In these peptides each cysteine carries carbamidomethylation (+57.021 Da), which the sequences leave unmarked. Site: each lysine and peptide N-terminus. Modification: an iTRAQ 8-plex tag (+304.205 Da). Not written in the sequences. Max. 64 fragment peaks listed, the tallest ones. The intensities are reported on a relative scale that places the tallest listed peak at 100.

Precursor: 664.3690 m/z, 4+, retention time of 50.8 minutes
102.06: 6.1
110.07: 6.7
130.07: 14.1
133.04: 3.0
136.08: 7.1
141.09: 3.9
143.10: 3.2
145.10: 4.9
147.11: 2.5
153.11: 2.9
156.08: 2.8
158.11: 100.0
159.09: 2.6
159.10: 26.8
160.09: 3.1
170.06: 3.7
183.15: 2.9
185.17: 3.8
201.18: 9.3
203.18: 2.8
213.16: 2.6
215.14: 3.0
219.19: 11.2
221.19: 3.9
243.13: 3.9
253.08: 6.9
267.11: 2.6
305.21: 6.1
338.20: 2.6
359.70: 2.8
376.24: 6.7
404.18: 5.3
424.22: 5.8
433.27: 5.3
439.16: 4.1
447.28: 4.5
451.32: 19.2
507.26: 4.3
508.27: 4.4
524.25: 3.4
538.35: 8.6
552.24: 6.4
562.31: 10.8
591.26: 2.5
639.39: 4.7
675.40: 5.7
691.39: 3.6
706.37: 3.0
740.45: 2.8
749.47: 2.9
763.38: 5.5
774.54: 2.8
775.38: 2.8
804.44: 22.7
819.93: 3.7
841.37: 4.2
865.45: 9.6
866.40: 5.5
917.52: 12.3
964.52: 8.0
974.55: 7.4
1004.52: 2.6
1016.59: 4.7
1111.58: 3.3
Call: QELEIVIGDEHISFTTSK [almost certain, 99%]
Modified residues: only the fixed ones
Calculated monoisotopic mass: 2653.4424 Da
Cleavages seen: 12 of 17
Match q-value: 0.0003
Measured neutral mass: 2653.447 Da
Peaks accounted for: immonium E at 102.06, immonium H at 110.07, b1 at 433.27, int GDEH at 439.16, y1 at 451.32, y2 at 538.35, b2 at 562.31, y3 at 639.39, b3 at 675.40, y4 at 740.45, y11++ at 763.38, b4 at 804.44, y12++ at 819.93, b5 at 917.52, y6 at 974.55, b6 at 1016.59, y17++ at 1111.58

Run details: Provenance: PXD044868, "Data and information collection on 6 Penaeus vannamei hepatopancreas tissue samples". Sample origin: Penaeus vannamei. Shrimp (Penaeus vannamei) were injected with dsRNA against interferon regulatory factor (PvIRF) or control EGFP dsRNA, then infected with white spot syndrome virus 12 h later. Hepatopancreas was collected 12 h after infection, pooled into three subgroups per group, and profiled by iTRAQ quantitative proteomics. Digestion protease: trypsin. Data were collected on Q Exactive HF.